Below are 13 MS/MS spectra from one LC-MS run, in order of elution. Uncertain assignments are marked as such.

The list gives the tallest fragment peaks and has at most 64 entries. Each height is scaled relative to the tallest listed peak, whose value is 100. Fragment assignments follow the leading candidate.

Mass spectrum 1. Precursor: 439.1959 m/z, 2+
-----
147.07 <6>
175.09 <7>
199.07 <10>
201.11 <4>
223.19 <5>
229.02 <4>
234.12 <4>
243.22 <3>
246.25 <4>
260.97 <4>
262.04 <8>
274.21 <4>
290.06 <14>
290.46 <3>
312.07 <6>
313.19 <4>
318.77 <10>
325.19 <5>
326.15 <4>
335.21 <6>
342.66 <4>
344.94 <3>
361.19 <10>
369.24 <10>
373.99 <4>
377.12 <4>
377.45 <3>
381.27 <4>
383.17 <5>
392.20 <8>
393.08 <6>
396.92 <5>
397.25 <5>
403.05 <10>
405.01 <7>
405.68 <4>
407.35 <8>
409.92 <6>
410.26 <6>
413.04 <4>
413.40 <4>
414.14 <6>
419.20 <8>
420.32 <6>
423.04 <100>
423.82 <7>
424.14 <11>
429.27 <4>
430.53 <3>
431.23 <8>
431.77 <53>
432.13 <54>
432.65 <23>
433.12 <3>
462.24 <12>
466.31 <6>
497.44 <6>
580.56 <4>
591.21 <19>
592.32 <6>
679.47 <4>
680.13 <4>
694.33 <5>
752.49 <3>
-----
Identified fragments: -
Putative peptide: no peptide assigned

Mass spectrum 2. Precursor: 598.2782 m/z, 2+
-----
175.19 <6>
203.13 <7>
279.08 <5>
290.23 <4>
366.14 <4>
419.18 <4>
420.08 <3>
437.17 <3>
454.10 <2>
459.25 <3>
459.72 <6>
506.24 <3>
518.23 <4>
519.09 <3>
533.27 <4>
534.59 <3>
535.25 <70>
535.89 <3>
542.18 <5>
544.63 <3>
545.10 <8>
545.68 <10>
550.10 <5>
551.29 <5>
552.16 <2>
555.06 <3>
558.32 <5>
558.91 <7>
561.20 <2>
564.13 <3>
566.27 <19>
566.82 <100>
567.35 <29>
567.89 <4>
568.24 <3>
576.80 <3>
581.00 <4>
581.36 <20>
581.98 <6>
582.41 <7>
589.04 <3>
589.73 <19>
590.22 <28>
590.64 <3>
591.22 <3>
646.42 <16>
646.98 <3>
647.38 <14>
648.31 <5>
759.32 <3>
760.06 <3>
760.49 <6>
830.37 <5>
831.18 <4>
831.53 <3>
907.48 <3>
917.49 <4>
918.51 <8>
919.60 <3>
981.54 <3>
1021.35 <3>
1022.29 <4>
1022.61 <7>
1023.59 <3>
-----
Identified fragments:
mz,ion
175.19,y1
279.08,b2
290.23,y2
366.14,b3
419.18,b4-H2O
437.17,b4
646.42,y6
759.32,y7
830.37,y8
917.49,y9
1021.35,b10
Putative peptide: M(+15.99)MSALGGNKDR [0.75]; MM(+15.99)SALGGNKDR [0.15]

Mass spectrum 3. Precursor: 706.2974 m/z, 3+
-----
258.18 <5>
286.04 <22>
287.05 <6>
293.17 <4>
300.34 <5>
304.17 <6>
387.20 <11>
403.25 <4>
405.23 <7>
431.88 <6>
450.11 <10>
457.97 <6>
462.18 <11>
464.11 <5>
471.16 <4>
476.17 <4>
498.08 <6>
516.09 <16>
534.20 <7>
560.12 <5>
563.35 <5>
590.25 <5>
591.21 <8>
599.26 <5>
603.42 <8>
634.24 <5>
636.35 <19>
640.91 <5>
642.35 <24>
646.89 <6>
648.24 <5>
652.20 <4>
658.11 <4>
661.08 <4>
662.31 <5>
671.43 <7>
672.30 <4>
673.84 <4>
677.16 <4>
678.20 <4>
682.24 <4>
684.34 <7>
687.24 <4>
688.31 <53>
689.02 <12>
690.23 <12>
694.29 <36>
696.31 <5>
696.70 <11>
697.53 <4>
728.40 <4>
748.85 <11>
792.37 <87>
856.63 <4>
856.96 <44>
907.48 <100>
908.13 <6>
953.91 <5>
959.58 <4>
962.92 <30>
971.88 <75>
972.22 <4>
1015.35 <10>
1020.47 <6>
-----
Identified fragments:
mz,ion
258.18,y2-H2O
286.04,b3-H2O
304.17,b3
387.20,b4-H2O
405.23,b4
476.17,y4
516.09,b5-H2O
534.20,b5
590.25,y10²⁺
640.91,y11²⁺
748.85,y13²⁺
792.37,y14²⁺
856.96,y15²⁺
907.48,y16²⁺
962.92,y17-H2O²⁺
971.88,y17²⁺
1015.35,y18²⁺
Putative peptide: SSETESSETTETEDKEAEK [0.99]

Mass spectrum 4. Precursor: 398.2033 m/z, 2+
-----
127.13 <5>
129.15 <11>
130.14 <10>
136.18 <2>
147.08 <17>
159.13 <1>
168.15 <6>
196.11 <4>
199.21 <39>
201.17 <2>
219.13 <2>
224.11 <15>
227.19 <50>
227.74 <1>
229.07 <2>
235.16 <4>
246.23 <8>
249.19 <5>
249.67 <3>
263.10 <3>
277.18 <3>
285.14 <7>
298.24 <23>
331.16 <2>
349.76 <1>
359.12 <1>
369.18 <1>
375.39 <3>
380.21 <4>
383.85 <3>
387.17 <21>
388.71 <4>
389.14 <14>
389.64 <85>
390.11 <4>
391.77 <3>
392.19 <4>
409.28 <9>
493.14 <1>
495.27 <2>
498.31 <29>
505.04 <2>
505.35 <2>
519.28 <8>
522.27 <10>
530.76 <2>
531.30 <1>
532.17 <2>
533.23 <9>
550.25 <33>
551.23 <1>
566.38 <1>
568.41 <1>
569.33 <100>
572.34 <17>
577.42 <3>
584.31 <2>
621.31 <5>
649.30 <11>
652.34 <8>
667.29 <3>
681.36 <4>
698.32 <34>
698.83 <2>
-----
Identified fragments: -
Putative peptide: no reliable match

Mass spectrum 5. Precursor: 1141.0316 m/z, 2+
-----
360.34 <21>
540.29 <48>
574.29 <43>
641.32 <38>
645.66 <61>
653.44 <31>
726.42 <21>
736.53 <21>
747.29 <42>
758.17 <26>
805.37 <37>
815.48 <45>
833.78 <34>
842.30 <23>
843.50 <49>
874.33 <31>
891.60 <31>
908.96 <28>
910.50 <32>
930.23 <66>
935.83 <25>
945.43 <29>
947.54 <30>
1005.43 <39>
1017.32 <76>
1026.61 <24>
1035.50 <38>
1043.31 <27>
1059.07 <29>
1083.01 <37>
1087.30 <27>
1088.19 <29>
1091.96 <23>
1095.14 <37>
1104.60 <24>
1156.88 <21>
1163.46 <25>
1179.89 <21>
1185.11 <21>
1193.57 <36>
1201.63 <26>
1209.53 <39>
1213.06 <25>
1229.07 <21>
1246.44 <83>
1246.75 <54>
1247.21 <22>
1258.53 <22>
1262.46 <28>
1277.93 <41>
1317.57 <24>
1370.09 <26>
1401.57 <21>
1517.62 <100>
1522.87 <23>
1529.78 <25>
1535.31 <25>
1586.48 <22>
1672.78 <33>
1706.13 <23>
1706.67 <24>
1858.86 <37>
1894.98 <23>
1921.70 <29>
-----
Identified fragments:
mz,ion
360.34,y3
574.29,y5
947.54,y19²⁺
1035.50,b12
1104.60,b13-H2O
1246.44,y12
1317.57,y13
1517.62,y15
1522.87,b17
1921.70,b21
Putative peptide: GASTASTTSSLASGNDNQGTLQGR [0.90]

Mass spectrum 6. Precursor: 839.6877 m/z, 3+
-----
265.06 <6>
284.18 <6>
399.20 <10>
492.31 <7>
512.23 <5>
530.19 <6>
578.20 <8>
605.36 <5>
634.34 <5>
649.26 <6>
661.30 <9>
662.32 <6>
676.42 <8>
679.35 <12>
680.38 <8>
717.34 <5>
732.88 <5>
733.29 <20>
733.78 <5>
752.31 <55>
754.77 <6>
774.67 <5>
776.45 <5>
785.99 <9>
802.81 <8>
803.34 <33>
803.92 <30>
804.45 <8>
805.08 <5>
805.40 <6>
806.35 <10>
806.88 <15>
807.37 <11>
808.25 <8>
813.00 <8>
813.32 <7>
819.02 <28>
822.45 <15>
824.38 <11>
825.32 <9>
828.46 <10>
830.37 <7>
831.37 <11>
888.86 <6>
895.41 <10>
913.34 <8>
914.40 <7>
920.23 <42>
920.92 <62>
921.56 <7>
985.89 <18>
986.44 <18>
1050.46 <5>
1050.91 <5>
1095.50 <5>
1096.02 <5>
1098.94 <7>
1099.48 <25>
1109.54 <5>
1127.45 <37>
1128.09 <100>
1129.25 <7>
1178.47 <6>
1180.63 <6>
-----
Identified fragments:
mz,ion
265.06,b2
399.20,y3
512.23,y4
661.30,b6-H2O
679.35,b6
803.34,y13²⁺
824.38,b7-H2O
895.41,b8-H2O
913.34,b8
920.23,y15²⁺
985.89,y16²⁺
1127.45,y19²⁺
Putative peptide: YTGPEMYAPSM(+15.99)EEM(+15.99)NELIHDK [0.90]

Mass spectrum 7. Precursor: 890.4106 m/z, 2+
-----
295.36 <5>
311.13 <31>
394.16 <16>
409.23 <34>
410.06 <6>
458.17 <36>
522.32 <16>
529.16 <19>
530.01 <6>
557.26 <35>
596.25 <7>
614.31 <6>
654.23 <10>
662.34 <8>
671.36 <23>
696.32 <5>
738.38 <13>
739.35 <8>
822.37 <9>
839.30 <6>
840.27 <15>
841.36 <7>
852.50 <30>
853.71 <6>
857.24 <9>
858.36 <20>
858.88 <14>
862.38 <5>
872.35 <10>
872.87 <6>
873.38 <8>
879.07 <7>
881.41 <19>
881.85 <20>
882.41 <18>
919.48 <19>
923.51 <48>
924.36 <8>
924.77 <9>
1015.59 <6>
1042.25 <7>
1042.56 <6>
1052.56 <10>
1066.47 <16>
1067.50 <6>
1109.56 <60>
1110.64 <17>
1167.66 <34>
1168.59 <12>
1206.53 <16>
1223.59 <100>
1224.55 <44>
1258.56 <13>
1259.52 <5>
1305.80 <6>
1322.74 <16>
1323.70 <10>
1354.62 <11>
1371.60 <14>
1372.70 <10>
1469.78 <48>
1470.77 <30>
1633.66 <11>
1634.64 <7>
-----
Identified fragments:
mz,ion
311.13,b2
409.23,y3
410.06,y3 13C
458.17,b3
522.32,y4
557.26,b4
654.23,b5-NH3
671.36,b5
738.38,y6
839.30,b7-H2O
840.27,b7-NH3
841.36,b7-NH3 13C
852.50,y7
857.24,b7
881.41,p-H2O²⁺
923.51,y8
924.36,y8 13C
1042.56,b9
1052.56,y9
1109.56,y10
1110.64,y10 13C
1206.53,y11-NH3
1223.59,y11
1224.55,y11 13C
1258.56,b11
1259.52,b11 13C
1322.74,y12
1323.70,y12 13C
1354.62,b12-NH3
1371.60,b12
1372.70,b12 13C
1469.78,y13
1470.77,y13 13C
1633.66,b14
1634.64,b14 13C
Putative peptide: YM(+15.99)FVNGEANSEIYVK [0.99]

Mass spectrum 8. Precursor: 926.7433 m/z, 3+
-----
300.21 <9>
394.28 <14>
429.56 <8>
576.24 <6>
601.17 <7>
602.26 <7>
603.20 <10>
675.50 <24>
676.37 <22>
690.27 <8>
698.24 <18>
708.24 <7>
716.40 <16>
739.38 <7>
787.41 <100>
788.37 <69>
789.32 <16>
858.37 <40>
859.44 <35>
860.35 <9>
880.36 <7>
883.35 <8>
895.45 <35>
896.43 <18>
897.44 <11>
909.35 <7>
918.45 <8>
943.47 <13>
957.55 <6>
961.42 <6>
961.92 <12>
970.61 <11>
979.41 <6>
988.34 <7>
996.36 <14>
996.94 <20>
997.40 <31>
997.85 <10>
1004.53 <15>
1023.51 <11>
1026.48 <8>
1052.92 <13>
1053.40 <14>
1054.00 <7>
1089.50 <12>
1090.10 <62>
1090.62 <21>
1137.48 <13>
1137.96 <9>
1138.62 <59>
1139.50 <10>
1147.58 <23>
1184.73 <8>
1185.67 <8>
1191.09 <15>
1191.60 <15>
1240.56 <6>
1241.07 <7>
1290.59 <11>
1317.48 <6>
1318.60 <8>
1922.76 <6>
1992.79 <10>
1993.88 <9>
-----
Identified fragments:
mz,ion
394.28,y8²⁺
576.24,b5
603.20,y6
675.50,b6
690.27,y7
787.41,y8
858.37,y9
895.45,b8
896.43,b8 13C
957.55,y10
961.42,b18²⁺
996.36,b19²⁺
1023.51,b10
1052.92,y21²⁺
1137.48,b11
Putative peptide: IYGELVGYGANSDGYDM(+15.99)VAPSGEGGQR [0.90]

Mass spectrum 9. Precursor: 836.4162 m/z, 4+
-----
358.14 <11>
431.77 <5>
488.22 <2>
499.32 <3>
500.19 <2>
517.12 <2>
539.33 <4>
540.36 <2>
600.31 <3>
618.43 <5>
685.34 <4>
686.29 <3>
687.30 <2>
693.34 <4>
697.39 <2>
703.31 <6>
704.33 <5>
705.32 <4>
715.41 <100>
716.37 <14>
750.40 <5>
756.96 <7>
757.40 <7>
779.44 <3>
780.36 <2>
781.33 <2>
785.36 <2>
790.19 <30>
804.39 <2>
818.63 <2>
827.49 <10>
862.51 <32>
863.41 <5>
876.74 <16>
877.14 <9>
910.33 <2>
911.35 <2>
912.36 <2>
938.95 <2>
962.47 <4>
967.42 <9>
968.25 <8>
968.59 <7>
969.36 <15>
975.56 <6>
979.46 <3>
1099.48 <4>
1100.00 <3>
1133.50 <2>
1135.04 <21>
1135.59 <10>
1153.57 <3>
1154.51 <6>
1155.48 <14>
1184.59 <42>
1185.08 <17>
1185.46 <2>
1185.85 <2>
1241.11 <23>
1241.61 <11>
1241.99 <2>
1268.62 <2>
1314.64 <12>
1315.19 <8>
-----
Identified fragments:
mz,ion
358.14,y3-H2O or y7²⁺
431.77,y8²⁺
618.43,y6
693.34,b14²⁺
715.41,y7
716.37,y7 13C
785.36,b9
790.19,b23³⁺
862.51,y8
863.41,y8 13C
877.14,b25³⁺
975.56,y9
979.46,y18²⁺
1099.48,b21²⁺
1135.04,b22²⁺
1184.59,b23²⁺
1241.11,b24²⁺
1314.64,b25²⁺
Putative peptide: AAESVAAGKPWTDTPESERDVAVLFPGQGTQK [0.90]

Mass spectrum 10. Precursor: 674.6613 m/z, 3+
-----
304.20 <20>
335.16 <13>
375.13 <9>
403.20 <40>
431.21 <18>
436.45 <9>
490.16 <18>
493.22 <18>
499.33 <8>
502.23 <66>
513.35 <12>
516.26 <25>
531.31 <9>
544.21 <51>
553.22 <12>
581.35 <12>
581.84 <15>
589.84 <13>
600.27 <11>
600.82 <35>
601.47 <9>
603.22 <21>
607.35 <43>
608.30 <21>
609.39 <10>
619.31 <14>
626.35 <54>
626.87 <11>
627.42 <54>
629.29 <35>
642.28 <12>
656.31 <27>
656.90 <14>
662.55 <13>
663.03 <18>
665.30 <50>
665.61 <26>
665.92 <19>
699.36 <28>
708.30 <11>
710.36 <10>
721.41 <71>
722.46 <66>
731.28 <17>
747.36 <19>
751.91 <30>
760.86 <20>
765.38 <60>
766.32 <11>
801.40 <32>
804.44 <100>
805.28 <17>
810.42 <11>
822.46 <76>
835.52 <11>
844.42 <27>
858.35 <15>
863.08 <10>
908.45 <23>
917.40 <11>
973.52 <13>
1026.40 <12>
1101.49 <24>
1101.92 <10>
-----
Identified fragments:
mz,ion
304.20,y6²⁺ or b3
335.16,y3
375.13,a4
403.20,b4
493.22,y5
502.23,b5
589.84,y12²⁺
600.82,b11²⁺
603.22,b6
607.35,y6
608.30,y6 13C
629.29,b12²⁺
699.36,b14-H2O²⁺
708.30,b14²⁺
710.36,y14²⁺
731.28,b7
747.36,y8-H2O
760.86,y15²⁺
765.38,y8
766.32,y8 13C
810.42,y16²⁺
822.46,y9
835.52,b17-H2O²⁺
844.42,b8 or b17²⁺
917.40,y18²⁺
973.52,b9
1101.49,b10
Putative peptide: GMDVVTQIEQVGSANGTTSK [0.99]

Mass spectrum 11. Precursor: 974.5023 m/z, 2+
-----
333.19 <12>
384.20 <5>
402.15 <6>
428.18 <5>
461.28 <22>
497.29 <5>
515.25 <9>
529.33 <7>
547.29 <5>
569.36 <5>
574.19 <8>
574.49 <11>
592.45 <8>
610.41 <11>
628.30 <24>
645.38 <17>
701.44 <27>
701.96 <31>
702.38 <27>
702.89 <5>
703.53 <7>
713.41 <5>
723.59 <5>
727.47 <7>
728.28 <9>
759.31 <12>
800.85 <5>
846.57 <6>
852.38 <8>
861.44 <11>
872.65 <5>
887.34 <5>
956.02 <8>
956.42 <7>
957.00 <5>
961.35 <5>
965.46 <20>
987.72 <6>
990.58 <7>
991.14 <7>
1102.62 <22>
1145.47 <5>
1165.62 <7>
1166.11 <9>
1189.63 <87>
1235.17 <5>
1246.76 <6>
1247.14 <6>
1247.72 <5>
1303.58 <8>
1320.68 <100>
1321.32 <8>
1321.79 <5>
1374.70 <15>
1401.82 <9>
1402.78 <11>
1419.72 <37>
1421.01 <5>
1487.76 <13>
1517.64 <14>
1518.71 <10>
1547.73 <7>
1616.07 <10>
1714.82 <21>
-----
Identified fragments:
mz,ion
333.19,y3
384.20,b4-NH3
461.28,y4
529.33,b6
574.49,y5
610.41,b7-H2O
628.30,b7
645.38,y6
701.44,y13-H2O²⁺
759.31,b8
846.57,b9
852.38,y17-H2O²⁺
861.44,y17²⁺
872.65,y8
961.35,b10
965.46,p-H2O²⁺
1102.62,y10
1189.63,y11
1320.68,y12
1374.70,b14
1402.78,y13-NH3
1419.72,y13
1487.76,b15
1547.73,y15
1714.82,b17
Putative peptide: LLSSGAVMSDDNLALQVSK [0.99]

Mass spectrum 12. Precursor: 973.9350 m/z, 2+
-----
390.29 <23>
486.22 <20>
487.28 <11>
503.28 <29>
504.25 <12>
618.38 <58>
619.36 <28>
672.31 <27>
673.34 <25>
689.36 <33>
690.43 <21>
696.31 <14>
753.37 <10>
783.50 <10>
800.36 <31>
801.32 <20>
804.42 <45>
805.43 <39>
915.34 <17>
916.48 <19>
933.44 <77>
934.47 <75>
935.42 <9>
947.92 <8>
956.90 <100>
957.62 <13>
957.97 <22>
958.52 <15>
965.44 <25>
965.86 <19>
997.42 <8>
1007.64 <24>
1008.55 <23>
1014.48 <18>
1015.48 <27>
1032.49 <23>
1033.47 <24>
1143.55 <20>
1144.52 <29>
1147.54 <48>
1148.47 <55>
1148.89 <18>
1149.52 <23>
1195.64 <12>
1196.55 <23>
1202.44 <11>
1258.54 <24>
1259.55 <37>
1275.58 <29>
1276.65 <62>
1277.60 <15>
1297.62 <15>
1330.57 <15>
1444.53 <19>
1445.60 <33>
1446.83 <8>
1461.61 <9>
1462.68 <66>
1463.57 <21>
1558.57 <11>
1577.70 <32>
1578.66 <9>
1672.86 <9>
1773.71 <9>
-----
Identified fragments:
mz,ion
390.29,y3
486.22,b5
503.28,y4
504.25,y4 13C
618.38,y5
619.36,y5 13C
672.31,b6
689.36,y6
800.36,b7
801.32,b7 13C
804.42,y7
915.34,b8
916.48,y8-NH3
933.44,y8
997.42,b9-NH3
1014.48,b9
1015.48,y9-NH3
1032.49,y9
1143.55,b10
1147.54,y10
1258.54,b11
1275.58,y11
1444.53,b13
1461.61,y12
Putative peptide: AGELDWQDVEDADLNTR [0.99]

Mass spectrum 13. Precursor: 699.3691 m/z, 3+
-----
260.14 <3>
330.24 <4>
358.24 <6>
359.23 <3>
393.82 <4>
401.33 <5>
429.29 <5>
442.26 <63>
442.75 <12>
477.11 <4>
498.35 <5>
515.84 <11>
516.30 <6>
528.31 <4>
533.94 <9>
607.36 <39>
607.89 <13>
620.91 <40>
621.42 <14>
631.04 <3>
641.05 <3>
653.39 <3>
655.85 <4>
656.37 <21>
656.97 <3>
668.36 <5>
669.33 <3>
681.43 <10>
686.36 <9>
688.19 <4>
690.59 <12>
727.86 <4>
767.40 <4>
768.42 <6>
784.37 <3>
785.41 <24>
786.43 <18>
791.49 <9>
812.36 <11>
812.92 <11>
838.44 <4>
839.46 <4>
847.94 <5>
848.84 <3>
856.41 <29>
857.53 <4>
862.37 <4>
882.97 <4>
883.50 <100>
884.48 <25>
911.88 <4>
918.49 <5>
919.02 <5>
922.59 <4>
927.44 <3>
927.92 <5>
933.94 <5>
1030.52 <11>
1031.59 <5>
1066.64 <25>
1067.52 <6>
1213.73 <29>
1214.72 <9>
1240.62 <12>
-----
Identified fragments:
mz,ion
330.24,b4
442.26,y9²⁺
515.84,y10²⁺
516.30,b6
533.94,b12²⁺
607.36,b13²⁺
620.91,y12²⁺
655.85,b14²⁺
668.36,b8-H2O
686.36,b8
767.40,b9-H2O
785.41,b9
786.43,y8
856.41,b10
857.53,b10 13C
883.50,y9
884.48,y9 13C
927.44,y19²⁺
1030.52,y10
1031.59,y10 13C
1066.64,b12
1067.52,b12 13C
1213.73,b13
1214.72,b13 13C
1240.62,y12
Putative peptide: NGASSVGLVAPLFPPDAVAGEK [0.90]

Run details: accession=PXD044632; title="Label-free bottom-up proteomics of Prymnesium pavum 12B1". Source organism: Prymnesium parvum. Sample conditions: strain: 12B1; material: lyophilized cell pellet; extract: tryptic peptides (urea/SDS lysate). Digestion: trypsin. Spectra from Orbitrap Fusion, fragmentation method CID. Fragment m/z values are accurate only to about 0.5.